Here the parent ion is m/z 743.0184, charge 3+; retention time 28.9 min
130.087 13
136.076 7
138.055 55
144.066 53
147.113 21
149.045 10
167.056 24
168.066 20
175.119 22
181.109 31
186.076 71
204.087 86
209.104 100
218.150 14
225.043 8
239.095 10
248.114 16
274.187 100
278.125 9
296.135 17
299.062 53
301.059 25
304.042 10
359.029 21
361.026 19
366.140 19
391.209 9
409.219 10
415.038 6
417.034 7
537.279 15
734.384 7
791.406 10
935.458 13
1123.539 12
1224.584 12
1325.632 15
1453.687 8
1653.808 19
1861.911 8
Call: HASLQTTSTGSGPFTDVR and O-linked sugar of composition HexNAc1Hex1 (+365.132 Da), position not fixed by the fragments
Assignment confidence: probable, 90%
Runners-up: none close
Identified fragments:
- 138.055: oxonium HexNAc fragment
- 144.066: oxonium HexNAc fragment
- 168.066: oxonium HexNAc-2H2O
- 175.119: y1
- 181.109: a2
- 186.076: oxonium HexNAc-H2O
- 204.087: oxonium HexNAc
- 209.104: b2
- 274.187: y2
- 278.125: b3-H2O
- 296.135: b3
- 366.140: oxonium HexHexNAc
- 391.209: b4-H2O
- 409.219: b4
- 537.279: b5
- 734.384: y6
- 791.406: y7
- 935.458: y9
- 1123.539: y11
- 1224.584: y12
- 1325.632: y13
- 1453.687: y14
- 1653.808: y16
- 1861.911: Y0

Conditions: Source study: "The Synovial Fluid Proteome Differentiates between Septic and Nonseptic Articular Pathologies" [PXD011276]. organism=Equus caballus. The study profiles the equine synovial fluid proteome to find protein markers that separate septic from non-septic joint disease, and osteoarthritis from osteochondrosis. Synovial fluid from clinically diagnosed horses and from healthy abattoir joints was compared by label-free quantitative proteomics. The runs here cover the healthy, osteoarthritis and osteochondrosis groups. Experimental condition: material: synovial fluid; health: healthy; collection: post mortem, abattoir; extract: ProteoMiner low-abundance protein enrichment, on-bead tryptic digest. The protein sample was treated with trypsin for digestion. These spectra were measured on Q Exactive.